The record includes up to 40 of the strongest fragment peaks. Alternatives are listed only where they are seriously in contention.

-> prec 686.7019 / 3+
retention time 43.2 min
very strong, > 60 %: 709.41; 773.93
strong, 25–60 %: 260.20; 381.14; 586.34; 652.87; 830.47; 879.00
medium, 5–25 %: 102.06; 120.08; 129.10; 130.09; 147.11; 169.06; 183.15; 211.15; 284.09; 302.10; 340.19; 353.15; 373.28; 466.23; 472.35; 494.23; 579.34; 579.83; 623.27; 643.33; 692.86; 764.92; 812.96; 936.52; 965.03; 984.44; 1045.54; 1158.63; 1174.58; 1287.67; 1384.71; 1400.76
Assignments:
147.11 → y1
260.20 → y2
373.28 → y3
472.35 → y4
579.34 → y10++
652.87 → y11++
709.41 → y12++
773.93 → y13++
830.47 → y14++
879.00 → y15++
586.34 → y15+++
936.52 → y16++
965.03 → y17++
302.10 → b3
129.10 → y1-H2O
130.09 → y1-NH3
764.92 → y13-H2O++
169.06 → b2-H2O
284.09 → b3-H2O
381.14 → b4-H2O
494.23 → b5-H2O
623.27 → b6-H2O
102.06 → a1
183.15 → int(PL-CO)
211.15 → int(PL)
340.19 → int(PLE)
120.08 → immonium F
Peptide matches:
- EGDPLEIFVDREGEVILK (99%)
Calculated mass: 2057.0681 Da; Bond coverage: 12 of 17; Observed mass: 2057.084 Da

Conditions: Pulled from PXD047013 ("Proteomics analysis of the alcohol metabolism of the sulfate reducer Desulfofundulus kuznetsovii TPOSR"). The biological source of the sample is Desulfofundulus sp. TPOSR. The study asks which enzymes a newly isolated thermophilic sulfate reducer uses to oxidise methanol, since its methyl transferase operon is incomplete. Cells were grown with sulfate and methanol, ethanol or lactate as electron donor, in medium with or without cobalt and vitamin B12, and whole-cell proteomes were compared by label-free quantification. Cell pellets sonicated in Tris-HCl, reduced (DTT), denatured (urea), alkylated (acrylamide), protein aggregation capture on magnetic beads, trypsin digestion, C8 cleanup; nanoLC C18 50 min gradient, Orbitrap Exploris 480 MS/MS, label-free quantification. Recorded for this sample: strain: TPOSR (DSM 110707); genome: GCF_011393055.1; material: cells; treatment: methanol (20 mM) as electron donor; time: mid-exponential phase. Digestion protease: trypsin. Run on Orbitrap Exploris 480, fragmented with HCD.